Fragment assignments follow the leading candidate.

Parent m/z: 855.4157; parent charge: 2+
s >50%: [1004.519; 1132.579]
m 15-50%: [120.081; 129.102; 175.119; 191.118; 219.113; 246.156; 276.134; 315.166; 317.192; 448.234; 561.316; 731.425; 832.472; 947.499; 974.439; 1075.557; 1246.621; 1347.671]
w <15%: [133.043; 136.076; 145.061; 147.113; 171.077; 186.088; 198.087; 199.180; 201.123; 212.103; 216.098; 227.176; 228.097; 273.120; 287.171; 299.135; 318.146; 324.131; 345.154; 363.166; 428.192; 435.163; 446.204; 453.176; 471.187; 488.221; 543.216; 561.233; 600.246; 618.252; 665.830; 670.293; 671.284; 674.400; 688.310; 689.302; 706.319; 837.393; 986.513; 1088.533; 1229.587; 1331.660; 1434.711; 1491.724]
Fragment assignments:
- 175.12: y1 +R
- 246.16: y2 +A
- 317.19: y3 +A
- 448.23: y4 +M
- 561.32: y5 +I
- 674.40: y6 +L
- 731.43: y7 +G
- 832.47: y8 +T
- 947.50: y9 +D
- 1004.52: y10 +G
- 1075.56: y11 +A
- 1132.58: y12 +G
- 1246.62: y13 +N
- 1347.67: y14 +T
- 1434.71: y15 +S
- 1491.72: y16 +G
- 219.11: b2 +FA
- 276.13: b3 +G
- 363.17: b4 +S
- 706.32: b8
- 986.51: y10-H2O
- 1229.59: y13-NH3
- 665.83: y14-NH3 2+
- 345.15: b4-H2O
- 446.20: b5-H2O
- 561.23: b6-NH3
- 618.25: b7-NH3
- 688.31: b8-H2O
- 191.12: a2
- 145.06: int(GS)
- 186.09: int(GAG)
- 198.09: int(TN-H2O)
- 199.18: int(LI-CO)
- 216.10: int(TN)
- 227.18: int(LI)
- 273.12: int(TNG)
- 120.08: immonium F
ID: FAGSTNGAGDTGLIMAAR 0.99
Mods: none
Calculated mass: 1708.8203 Da
Precursor mass error: -2.0 ppm
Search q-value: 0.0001
Observed mass: 1708.817 Da
Residues the ladder does not order: F1-A2

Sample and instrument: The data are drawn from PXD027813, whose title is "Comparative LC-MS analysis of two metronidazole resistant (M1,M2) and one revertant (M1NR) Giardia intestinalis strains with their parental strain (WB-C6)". The origin of the sample is Giardia lamblia ATCC 50803. Recorded for this sample: material: trophozoite cells; medium: TYI-S-33; strain: WB-C6; genotype: parental, metronidazole sensitive. Enzyme used for proteolysis: trypsin. Measured on Q Exactive Plus (HCD).